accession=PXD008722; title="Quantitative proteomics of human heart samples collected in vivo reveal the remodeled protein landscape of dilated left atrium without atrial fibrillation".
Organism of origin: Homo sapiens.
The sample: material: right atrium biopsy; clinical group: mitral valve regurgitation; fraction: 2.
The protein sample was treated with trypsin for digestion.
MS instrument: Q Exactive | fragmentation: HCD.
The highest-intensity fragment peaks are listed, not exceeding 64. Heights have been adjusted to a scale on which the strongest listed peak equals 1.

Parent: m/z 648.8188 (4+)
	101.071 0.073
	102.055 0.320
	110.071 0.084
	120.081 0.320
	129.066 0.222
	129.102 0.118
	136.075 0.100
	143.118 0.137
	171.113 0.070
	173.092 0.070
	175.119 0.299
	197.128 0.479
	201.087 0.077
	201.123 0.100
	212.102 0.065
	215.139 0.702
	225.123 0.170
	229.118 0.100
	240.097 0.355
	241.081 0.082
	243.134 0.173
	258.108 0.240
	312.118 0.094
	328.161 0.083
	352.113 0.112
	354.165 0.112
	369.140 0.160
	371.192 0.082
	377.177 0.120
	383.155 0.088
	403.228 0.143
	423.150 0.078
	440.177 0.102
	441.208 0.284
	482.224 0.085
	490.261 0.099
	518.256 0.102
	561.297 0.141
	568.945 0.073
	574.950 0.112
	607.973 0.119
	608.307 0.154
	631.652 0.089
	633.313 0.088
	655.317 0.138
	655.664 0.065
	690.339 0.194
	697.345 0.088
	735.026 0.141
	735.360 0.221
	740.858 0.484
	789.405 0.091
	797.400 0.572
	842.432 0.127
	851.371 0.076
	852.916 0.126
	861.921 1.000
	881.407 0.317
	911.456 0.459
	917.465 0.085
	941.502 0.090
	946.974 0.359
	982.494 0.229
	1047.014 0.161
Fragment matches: 175.119 is y1 +R, 403.228 is y3 +LD, 518.256 is y4 +D, 655.317 is y5 +H, 328.161 is y5^2, 881.407 is y7 +PQ[Deamidated], 441.208 is y7^2, 633.313 is y10^2 +LRD, 697.345 is y11^2 +Q, 740.858 is y12^2 +S, 797.400 is y13^2 +L, 861.921 is y14^2 +E, 574.950 is y14^3, 911.456 is y15^2 +V, 607.973 is y15^3, 946.974 is y16^2 +A, 631.652 is y16^3, 982.494 is y17^2 +A, 1047.014 is y18^2 +E, 243.134 is b2 +EI, 852.916 is y14-H2O^2, 225.123 is b2-H2O, 354.165 is b3-H2O, 482.224 is b4-H2O, 102.055 is a1, 215.139 is a2, 143.118 is int AV-CO, 171.113 is int AV, 173.092 is int EA-CO, 201.087 is int EA, 201.123 is int LS, 229.118 is int VE, 240.097 is int EQ-H2O, 258.108 is int EQ, 371.192 is int IEQ, 101.071 is imm. Q, 110.071 is imm. H, 608.307 is y15^3 13C
Candidate: EIEQEAAVELSQLRDPQ[Deamidated]HDLDR (secure)
Molecular formula: C108H174N32O42; Share of listed intensity explained: 70%; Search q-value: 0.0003; From protein: Cytochrome b-c1 complex subunit Rieske, mitochondrial (UQCRFS1, P47985); Location: 183-204; Measured neutral mass: 2591.246 Da; Stretches of unproven order: E1-I2, E3-Q4, L13-D15, P16-Q17, L20-D21